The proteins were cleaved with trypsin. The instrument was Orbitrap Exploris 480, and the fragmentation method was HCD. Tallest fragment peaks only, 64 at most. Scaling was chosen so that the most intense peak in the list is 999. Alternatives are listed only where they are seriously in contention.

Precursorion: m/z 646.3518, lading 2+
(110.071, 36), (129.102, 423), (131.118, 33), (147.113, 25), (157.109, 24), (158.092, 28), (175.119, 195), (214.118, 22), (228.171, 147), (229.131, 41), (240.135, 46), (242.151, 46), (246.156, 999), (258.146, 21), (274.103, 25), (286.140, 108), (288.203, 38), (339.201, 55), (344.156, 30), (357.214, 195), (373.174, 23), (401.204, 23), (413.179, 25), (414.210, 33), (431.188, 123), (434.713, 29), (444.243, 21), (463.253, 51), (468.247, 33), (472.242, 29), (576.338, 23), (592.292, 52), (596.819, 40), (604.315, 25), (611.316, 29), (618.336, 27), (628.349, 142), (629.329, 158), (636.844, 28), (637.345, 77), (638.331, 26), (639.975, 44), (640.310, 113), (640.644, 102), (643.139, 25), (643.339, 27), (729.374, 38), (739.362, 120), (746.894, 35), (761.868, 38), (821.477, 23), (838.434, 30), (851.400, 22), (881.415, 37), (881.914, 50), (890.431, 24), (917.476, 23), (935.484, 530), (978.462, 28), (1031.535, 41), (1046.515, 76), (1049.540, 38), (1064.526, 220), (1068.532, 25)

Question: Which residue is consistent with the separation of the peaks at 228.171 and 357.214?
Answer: Spacing 129.043 -> glutamate (E), residue mass 129.043.

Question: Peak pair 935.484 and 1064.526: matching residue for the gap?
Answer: The gap comes to 129.042. The residue that fits is glutamate (E), residue mass 129.043.

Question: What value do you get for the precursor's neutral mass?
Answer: (m/z − 1.00728) × 2 = 1290.689 Da.

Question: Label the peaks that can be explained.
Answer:
* 147.113 = y1 +K
* 463.253 = y4 +SQT
* 592.292 = y5 +E
* 739.362 = y6 +F
* 838.434 = y7 +V
* 935.484 = y8 +P
* 468.247 = y8^2
* 1064.526 = y9 +E
* 596.819 = y10^2 +K
* 228.171 = b2 +VK
* 357.214 = b3 +E
* 129.102 = y1-H2O
* 917.476 = y8-H2O
* 1046.515 = y9-H2O
* 339.201 = b3-H2O
* 637.345 = p-H2O^2

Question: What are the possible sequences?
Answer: VKEPVFESQTK (near certain)

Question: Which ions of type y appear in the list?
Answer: y1, y4, y5, y6, y7, y8, y9 and y10.